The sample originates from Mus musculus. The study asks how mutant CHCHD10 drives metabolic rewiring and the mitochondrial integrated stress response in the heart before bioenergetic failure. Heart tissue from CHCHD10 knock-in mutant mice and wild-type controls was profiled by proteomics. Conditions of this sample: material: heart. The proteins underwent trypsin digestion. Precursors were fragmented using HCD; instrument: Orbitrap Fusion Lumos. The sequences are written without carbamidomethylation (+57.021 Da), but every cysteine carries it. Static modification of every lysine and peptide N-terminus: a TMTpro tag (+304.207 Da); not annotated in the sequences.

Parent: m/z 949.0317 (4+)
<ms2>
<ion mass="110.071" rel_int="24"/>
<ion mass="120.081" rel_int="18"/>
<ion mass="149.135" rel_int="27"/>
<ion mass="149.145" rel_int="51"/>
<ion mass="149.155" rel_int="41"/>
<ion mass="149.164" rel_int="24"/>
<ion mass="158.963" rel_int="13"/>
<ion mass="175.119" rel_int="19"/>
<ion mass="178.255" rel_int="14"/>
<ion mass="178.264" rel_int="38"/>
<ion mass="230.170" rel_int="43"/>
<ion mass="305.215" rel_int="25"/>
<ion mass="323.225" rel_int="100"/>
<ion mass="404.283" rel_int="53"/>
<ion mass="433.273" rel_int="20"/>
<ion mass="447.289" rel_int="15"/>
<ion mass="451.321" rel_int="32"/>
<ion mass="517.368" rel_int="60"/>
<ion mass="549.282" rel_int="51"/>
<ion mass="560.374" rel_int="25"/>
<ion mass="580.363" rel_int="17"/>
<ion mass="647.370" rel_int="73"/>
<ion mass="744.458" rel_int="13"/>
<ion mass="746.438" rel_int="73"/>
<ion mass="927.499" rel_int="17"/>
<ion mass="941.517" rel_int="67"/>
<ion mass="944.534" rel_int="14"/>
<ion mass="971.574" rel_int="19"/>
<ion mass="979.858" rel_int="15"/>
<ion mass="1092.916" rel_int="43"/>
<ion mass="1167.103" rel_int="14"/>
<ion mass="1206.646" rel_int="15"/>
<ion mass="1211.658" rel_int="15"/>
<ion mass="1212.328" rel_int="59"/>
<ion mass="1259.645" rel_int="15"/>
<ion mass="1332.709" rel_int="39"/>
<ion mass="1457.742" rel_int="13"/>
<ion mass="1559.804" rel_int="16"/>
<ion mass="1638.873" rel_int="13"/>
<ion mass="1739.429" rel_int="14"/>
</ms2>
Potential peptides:
  VIPELN[Deamidated]GKLTGMAFRVPTPNVSVVDLTCR | 0.70
Neutral mass: 3792.098 Da
Peaks accounted for:
120.081: Imm-F
175.119: y1
305.215: cleaved tag
404.283: b1
517.368: b2
549.282: y4
746.438: b15 3+
941.517: y23 3+
944.534: precursor-H2O 4+
971.574: b6
979.858: y24 3+
1092.916: y27 3+
1167.103: y21 2+
1259.645: y11
1457.742: y13
1638.873: y27 2+